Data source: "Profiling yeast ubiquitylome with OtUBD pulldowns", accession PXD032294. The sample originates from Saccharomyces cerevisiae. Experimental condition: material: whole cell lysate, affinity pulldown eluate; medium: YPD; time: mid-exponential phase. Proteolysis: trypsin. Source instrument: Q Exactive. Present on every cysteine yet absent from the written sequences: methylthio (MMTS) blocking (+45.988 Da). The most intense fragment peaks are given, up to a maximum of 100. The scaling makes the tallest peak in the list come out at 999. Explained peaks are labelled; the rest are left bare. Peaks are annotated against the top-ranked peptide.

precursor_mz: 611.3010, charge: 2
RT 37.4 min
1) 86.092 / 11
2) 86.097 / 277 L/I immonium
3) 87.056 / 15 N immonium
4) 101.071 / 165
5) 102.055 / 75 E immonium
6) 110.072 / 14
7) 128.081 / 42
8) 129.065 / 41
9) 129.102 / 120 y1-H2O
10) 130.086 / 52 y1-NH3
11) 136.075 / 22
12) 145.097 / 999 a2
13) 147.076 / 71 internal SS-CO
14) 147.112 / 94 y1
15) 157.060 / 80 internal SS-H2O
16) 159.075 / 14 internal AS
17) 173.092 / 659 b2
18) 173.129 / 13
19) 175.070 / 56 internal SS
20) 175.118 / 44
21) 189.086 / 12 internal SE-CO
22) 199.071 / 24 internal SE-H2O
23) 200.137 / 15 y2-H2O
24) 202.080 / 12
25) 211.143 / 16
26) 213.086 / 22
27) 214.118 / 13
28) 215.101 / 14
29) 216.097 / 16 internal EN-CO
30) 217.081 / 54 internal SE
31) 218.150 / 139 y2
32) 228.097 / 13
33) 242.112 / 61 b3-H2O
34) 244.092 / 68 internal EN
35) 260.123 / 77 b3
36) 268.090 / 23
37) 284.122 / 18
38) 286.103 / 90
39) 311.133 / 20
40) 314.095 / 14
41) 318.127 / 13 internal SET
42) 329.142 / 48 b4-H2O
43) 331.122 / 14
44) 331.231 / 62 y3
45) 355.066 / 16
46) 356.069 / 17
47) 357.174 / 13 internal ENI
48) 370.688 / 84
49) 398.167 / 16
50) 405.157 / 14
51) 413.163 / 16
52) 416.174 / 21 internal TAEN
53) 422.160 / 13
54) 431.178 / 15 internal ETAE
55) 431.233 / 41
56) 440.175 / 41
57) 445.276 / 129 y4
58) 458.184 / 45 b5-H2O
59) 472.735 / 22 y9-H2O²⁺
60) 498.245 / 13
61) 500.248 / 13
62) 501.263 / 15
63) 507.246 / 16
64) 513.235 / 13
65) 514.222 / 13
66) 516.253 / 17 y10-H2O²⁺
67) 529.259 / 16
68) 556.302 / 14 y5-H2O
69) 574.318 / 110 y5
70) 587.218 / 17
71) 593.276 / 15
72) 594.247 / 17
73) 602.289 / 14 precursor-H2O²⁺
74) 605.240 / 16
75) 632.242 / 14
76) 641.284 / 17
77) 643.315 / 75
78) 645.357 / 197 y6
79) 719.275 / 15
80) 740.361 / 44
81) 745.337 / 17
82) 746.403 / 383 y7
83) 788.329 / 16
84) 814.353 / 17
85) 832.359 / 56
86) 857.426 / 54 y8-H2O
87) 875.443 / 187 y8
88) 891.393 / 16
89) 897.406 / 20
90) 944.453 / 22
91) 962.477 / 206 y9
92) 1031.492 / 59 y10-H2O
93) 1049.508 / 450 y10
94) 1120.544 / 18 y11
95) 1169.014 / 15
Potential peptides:
1. TASSETAENIAK 0.99
Modifications: none | Monoisotopic mass: 1220.5885 Da | Error: -0.8 ppm | Bond coverage: 11 of 11 | Protein: GPN-loop GTPase 1 (NPA3, P47122) | Position in protein: 370-381 | Residues whose order the peaks leave open: none